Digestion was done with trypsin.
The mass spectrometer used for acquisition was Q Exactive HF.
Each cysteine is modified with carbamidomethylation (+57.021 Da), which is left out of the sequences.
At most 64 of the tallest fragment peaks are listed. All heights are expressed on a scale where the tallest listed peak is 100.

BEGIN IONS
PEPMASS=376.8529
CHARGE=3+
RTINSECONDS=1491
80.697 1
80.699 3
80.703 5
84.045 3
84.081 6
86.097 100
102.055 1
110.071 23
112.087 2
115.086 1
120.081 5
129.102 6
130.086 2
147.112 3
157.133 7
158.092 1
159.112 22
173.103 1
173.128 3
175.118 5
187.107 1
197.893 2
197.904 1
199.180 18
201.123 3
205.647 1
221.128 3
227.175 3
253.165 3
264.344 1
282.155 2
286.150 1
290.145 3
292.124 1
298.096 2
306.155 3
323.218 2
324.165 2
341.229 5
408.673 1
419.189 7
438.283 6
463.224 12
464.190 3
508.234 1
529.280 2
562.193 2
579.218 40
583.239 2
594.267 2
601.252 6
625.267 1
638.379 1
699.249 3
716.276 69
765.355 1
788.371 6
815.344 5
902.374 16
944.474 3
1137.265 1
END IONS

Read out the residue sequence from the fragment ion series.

The precursor m/z of 376.8529 at charge 3+ translates to a neutral mass of 1127.537 Da.

The y ions, taken from the C-terminus, build up from water plus a proton (19.018):
y2 290.145: +271.127 = a gap that may be D + R (this step gives no order)
y3 419.189: +129.044 = E
y4 579.218: +160.029 = C(+57.02)
y5 716.276: +137.058 = H
y6 815.344: +99.068 = V
y7 902.374: +87.030 = S
The gap from the last y ion to the whole peptide (MH+) is 226.17, which corresponds to tentatively L/I + L/I

These steps get as far as [226.17]SVHCE[271.127], leaving the gaps open.

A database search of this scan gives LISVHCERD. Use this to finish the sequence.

- LI: calculated 226.168, observed 226.17
- RD: calculated 271.128, observed 271.127
Whole peptide: calculated 1127.539 Da, measured 1127.537.

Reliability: secure, 99%
Identified fragments:
86.097  L/I immonium
716.276  y(5)
579.218  y(4)
110.071  H immonium
159.112  SV-28 internal
199.180  a(2)
902.374  y(7)
419.189  y(3)
815.344  y(6)
699.249  y(5)-17
290.145  y(2)
306.155  SVH-18 internal
84.045  E-18 immonium
173.128  IS-28 internal
201.123  IS internal
227.175  b(2)
324.165  SVH internal
298.096  HC internal
112.087  R-17 immonium
562.193  y(4)-17
583.239  HCER internal
187.107  SV internal
102.055  E immonium
286.150  ER internal
508.234  y(8)(2+)